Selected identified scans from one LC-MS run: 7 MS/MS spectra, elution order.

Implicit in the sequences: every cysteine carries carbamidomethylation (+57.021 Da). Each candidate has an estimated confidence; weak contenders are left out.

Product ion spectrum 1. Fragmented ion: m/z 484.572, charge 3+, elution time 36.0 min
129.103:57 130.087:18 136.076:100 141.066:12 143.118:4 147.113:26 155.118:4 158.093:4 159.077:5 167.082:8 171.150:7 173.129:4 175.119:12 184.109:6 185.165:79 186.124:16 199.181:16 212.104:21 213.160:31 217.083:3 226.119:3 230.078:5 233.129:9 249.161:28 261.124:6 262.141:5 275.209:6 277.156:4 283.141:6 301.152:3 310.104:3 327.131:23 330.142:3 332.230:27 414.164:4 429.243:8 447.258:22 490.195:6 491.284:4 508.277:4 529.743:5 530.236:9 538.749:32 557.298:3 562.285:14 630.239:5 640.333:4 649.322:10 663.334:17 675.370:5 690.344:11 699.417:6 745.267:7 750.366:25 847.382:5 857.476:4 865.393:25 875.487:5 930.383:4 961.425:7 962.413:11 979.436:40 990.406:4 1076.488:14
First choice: VLYPNDSTDDGKK, 99%
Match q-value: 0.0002
Source protein: Alpha-1,4 glucan phosphorylase (glgP, D5RDL7)
Organism: Fusobacterium nucleatum
Neutral mass: 1450.694 Da
What each peak is: 147.113 -> y1 +K, 275.209 -> y2 +K, 332.230 -> y3 +G, 447.258 -> y4 +D, 562.285 -> y5 +D, 663.334 -> y6 +T, 750.366 -> y7 +S, 865.393 -> y8 +D, 979.436 -> y9 +N, 1076.488 -> y10 +P, 538.749 -> y10^2, 213.160 -> b2 +VL, 129.103 -> y1-H2O, 130.087 -> y1-NH3, 429.243 -> y4-H2O, 847.382 -> y8-H2O, 961.425 -> y9-H2O, 962.413 -> y9-NH3, 529.743 -> y10-H2O^2, 530.236 -> y10-NH3^2, 185.165 -> a2, 184.109 -> int(PN-CO), 186.124 -> int(GK), 212.104 -> int(PN), 217.083 -> int(TD), 230.078 -> int(ND), 233.129 -> int(YP-CO), 249.161 -> int(LY-CO), 261.124 -> int(YP), 277.156 -> int(LY), 301.152 -> int(DGK), 327.131 -> int(PND), 414.164 -> int(PNDS), 490.195 -> int(YPND), 630.239 -> int(PNDSTD), 136.076 -> imm(Y)

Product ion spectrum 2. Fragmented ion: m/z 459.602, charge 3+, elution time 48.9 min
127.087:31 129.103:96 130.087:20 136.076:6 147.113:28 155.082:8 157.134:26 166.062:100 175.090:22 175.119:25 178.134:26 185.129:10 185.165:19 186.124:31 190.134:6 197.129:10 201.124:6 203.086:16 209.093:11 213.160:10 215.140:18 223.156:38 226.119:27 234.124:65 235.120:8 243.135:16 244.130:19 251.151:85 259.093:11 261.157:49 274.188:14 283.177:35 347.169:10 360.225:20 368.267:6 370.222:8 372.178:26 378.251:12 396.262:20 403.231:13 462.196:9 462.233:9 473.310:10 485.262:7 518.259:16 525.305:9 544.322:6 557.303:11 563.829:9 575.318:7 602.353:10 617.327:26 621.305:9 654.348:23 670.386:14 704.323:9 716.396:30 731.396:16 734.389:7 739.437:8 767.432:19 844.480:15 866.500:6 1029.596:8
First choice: IHPGKIEEIVNK, 99%
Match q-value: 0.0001
Source protein: Ribonuclease Y (rny, Q8RHT2)
Organism: Fusobacterium nucleatum
Neutral mass: 1375.784 Da
What each peak is: 147.113 -> y1 +K, 261.157 -> y2 +N, 360.225 -> y3 +V, 473.310 -> y4 +I, 602.353 -> y5 +E, 731.396 -> y6 +E, 844.480 -> y7 +I, 1029.596 -> y9 +GK, 563.829 -> y10^2 +P, 251.151 -> b2 +IH, 129.103 -> y1-H2O, 130.087 -> y1-NH3, 244.130 -> y2-NH3, 223.156 -> a2, 283.177 -> int(PGK), 372.178 -> int(IEE), 396.262 -> int(PGKI), 485.262 -> int(IEEI), 525.305 -> int(PGKIE), 654.348 -> int(PGKIEE)

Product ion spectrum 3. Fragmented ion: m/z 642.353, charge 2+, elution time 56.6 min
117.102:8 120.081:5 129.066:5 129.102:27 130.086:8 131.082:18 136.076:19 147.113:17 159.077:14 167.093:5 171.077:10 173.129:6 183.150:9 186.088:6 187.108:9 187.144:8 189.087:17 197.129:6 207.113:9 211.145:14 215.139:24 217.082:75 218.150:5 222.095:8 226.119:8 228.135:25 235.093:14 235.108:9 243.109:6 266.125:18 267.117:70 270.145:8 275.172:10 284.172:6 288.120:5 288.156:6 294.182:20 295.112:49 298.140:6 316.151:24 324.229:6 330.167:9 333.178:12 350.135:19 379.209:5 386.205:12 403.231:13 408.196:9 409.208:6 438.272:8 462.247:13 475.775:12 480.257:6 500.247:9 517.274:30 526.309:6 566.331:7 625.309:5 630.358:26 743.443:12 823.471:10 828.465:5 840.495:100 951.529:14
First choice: TDVQPLLNQGAK, 99%
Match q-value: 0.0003
Source protein: Putative CoA-substrate-specific enzyme activase (HMPREF0397_0893, D5RCF8)
Organism: Fusobacterium nucleatum
Neutral mass: 1282.691 Da
What each peak is: 147.113 -> y1 +K, 218.150 -> y2 +A, 275.172 -> y3 +G, 403.231 -> y4 +Q, 517.274 -> y5 +N, 630.358 -> y6 +L, 743.443 -> y7 +L, 840.495 -> y8 +P, 217.082 -> b2 +TD, 316.151 -> b3 +V, 129.102 -> y1-H2O, 130.086 -> y1-NH3, 386.205 -> y4-NH3, 500.247 -> y5-NH3, 823.471 -> y8-NH3, 951.529 -> y9-NH3, 298.140 -> b3-H2O, 189.087 -> a2, 288.156 -> a3, 129.066 -> int(GA), 183.150 -> int(PL-CO), 186.088 -> int(QG), 211.145 -> int(PL), 226.119 -> int(QP), 228.135 -> int(VQ), 243.109 -> int(NQ), 324.229 -> int(PLL), 438.272 -> int(VQPL), 566.331 -> int(PLLNQ)

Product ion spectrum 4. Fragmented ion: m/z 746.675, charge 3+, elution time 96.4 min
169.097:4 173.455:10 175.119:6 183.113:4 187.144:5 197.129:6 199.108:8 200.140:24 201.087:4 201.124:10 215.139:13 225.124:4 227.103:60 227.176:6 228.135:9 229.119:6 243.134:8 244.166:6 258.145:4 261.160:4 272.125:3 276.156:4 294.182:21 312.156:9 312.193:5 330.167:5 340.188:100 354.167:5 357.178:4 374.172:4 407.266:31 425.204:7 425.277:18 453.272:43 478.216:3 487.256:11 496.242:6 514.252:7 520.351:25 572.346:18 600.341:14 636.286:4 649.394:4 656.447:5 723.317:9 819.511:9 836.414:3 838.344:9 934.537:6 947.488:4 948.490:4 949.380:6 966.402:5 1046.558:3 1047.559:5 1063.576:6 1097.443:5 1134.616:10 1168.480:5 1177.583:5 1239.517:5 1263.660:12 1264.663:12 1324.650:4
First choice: EIEAAIADSVAAMQDSGTSDEK, 99%
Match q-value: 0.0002
Source protein: Glutaconyl-CoA decarboxylase subunit alpha (gcdA, D5RC23)
Organism: Fusobacterium nucleatum
Neutral mass: 2237.003 Da
What each peak is: 276.156 -> y2 +EK, 478.216 -> y4 +SD, 636.286 -> y6 +GT, 723.317 -> y7 +S, 838.344 -> y8 +D, 966.402 -> y9 +Q, 1097.443 -> y10 +M, 1168.480 -> y11 +A, 1239.517 -> y12 +A, 243.134 -> b2 +EI, 514.252 -> b5 +EAA, 258.145 -> y2-H2O, 949.380 -> y9-NH3, 225.124 -> b2-H2O, 354.167 -> b3-H2O, 425.204 -> b4-H2O, 496.242 -> b5-H2O, 215.139 -> a2
Probable co-eluting peptide: NIEAEDYGVIVIR, charge 2, m/z 745.90; its peaks: 175.119 -> y1, 228.135 -> b2, 357.178 -> b3, 656.447 -> y6, 819.511 -> y7, 934.537 -> y8, 1063.576 -> y9, 1134.616 -> y10, 1263.660 -> y11

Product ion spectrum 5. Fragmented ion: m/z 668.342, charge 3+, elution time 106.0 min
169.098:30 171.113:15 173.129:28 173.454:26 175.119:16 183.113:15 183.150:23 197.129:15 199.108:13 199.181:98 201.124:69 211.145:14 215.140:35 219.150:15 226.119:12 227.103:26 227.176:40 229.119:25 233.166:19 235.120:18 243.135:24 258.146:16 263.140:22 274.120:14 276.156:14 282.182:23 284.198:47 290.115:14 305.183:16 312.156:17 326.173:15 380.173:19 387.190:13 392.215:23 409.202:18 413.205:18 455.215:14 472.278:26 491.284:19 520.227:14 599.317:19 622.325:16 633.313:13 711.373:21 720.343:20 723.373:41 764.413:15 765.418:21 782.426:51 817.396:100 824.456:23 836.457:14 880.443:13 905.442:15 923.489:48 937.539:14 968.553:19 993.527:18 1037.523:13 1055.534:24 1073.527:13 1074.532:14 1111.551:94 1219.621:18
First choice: HPYTLGLFGSIPSLDEEK, 99%
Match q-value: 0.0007
Source protein: ABC transporter, ATP-binding protein (oppD2, D5RBV0)
Organism: Fusobacterium nucleatum
Neutral mass: 2002.004 Da
What each peak is: 276.156 -> y2 +EK, 520.227 -> y4 +DE, 633.313 -> y5 +L, 720.343 -> y6 +S, 817.396 -> y7 +P, 409.202 -> y7^2, 1074.532 -> y10 +GSI, 235.120 -> b2 +HP, 782.426 -> b7, 258.146 -> y2-H2O, 387.190 -> y3-H2O, 380.173 -> b3-H2O, 764.413 -> b7-H2O, 1055.534 -> b10-H2O, 284.198 -> int(LGL), 413.205 -> int(PSLD)

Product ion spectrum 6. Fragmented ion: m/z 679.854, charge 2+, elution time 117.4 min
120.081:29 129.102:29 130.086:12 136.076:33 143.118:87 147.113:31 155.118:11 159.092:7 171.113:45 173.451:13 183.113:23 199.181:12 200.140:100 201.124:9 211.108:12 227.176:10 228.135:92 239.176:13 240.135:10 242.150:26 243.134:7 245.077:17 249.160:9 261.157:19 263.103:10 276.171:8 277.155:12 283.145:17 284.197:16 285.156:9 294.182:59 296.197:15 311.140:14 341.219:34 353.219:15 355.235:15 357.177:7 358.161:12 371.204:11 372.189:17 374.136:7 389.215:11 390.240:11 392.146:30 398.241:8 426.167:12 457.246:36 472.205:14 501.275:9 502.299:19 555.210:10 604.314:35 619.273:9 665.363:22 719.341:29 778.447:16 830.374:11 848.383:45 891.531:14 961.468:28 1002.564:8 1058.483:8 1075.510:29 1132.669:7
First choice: GLLNIEDFYFK, 99%
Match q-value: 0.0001
Source protein: Tetratricopeptide repeat protein (HMPREF0397_1312, D5RDM7)
Organism: Fusobacterium nucleatum
Neutral mass: 1357.693 Da
What each peak is: 147.113 -> y1 +K, 294.182 -> y2 +F, 457.246 -> y3 +Y, 604.314 -> y4 +F, 719.341 -> y5 +D, 848.383 -> y6 +E, 961.468 -> y7 +I, 1075.510 -> y8 +N, 171.113 -> b2 +GL, 284.197 -> b3 +L, 398.241 -> b4 +N, 129.102 -> y1-H2O, 130.086 -> y1-NH3, 276.171 -> y2-H2O, 277.155 -> y2-NH3, 830.374 -> y6-H2O, 1058.483 -> y8-NH3, 143.118 -> a2, 199.181 -> int(LL-CO), 200.140 -> int(LN-CO), 227.176 -> int(LL), 228.135 -> int(LN), 243.134 -> int(IE), 245.077 -> int(ED), 263.103 -> int(DF), 283.145 -> int(FY-CO), 311.140 -> int(FY), 341.219 -> int(LLN), 357.177 -> int(NIE), 358.161 -> int(IED), 374.136 -> int(EDF-H2O), 392.146 -> int(EDF), 426.167 -> int(DFY), 472.205 -> int(NIED), 555.210 -> int(EDFY), 120.081 -> imm(F), 136.076 -> imm(Y)

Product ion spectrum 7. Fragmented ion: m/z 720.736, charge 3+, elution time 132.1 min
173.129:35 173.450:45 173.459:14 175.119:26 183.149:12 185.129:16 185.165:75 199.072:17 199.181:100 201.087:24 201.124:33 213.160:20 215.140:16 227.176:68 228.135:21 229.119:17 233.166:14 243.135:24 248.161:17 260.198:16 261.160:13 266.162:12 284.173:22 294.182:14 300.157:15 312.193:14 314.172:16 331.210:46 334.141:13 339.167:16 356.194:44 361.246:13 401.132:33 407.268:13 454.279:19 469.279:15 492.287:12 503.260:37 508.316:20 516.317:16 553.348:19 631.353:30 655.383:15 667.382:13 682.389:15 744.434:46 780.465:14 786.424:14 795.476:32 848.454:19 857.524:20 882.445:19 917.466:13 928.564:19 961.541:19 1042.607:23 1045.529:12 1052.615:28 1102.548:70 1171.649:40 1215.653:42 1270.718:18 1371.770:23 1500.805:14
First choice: KVTTSSPFLIENVLDDLIR, 90%
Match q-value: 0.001
Source protein: YihY family protein (rbn, D5RCE2)
Organism: Fusobacterium nucleatum
Neutral mass: 2159.186 Da
What each peak is: 175.119 -> y1 +R, 516.317 -> y4 +DLI, 631.353 -> y5 +D, 744.434 -> y6 +L, 848.454 -> b8, 961.541 -> b9 +L, 312.193 -> b3-NH3
Probable co-eluting peptide: LVNAFLETVENALLKGDGVR, charge 3, m/z 720.07; its peaks: 213.160 -> b2, 331.210 -> y3, 503.260 -> y5, 857.524 -> y8, 928.564 -> y9, 1042.607 -> y10, 1171.649 -> y11, 1270.718 -> y12, 1371.770 -> y13, 1500.805 -> y14

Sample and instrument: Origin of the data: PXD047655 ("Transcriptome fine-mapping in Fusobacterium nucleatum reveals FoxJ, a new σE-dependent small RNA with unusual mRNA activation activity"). Species: Fusobacterium nucleatum subsp. nucleatum ATCC 23726. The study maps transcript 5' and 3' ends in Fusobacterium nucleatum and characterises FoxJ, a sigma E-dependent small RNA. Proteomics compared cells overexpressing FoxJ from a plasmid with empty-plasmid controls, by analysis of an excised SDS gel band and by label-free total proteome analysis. Experimental condition: strain: ATCC 23726; material: cells; genome: NZ_CP028109.1. Enzymatic digestion was performed using trypsin. The fragmentation method was HCD, and the measurements were made on Orbitrap Fusion.